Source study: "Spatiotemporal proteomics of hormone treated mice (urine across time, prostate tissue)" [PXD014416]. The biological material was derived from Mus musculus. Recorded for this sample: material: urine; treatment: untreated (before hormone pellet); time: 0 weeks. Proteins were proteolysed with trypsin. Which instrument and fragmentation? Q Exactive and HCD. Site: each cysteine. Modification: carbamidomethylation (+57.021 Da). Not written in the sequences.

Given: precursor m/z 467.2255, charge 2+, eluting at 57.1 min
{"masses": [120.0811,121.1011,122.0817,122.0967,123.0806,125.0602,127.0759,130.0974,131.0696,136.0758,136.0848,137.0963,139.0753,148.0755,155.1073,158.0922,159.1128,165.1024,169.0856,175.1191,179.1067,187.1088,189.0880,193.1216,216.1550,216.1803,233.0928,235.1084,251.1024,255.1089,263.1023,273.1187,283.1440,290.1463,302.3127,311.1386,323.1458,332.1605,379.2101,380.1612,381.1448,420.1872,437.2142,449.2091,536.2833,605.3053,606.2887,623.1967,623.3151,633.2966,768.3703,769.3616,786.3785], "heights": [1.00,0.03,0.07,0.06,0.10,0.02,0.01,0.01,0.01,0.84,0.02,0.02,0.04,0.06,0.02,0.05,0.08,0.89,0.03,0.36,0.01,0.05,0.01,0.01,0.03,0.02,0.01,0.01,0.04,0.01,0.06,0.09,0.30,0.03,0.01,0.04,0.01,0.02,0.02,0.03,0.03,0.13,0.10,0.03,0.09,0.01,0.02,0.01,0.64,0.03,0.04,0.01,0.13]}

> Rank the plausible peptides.
FYSVFDR
Match probability: 0.99

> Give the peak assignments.
120.0811 [F immonium] | 136.0758 [Y immonium] | 158.0922 [y1-NH3] | 159.1128 [SV-CO internal] | 175.1191 [y1] | 187.1088 [SV internal] | 233.0928 [YS-H2O internal] | 235.1084 [FD-CO internal] | 251.1024 [YS internal] | 263.1023 [FD internal] | 273.1187 [y2-NH3] | 283.1440 [a2] | 290.1463 [y2] | 311.1386 [b2] | 380.1612 [b3-H2O] | 420.1872 [y3-NH3] | 437.2142 [y3] | 536.2833 [y4] | 605.3053 [y5-H2O] | 606.2887 [y5-NH3] | 623.3151 [y5] | 768.3703 [y6-H2O] | 786.3785 [y6]

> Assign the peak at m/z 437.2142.
What appears at m/z 437.2142 is y3, namely the last 3 residues (FDR), charge 1+.

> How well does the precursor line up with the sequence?
Using the theoretical m/z of 467.2269, one obtains an error of -3.0 ppm.

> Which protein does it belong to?
Cathepsin E (Ctse, P70269), residues 379 to 385 (other genes whose proteins hold it: 1).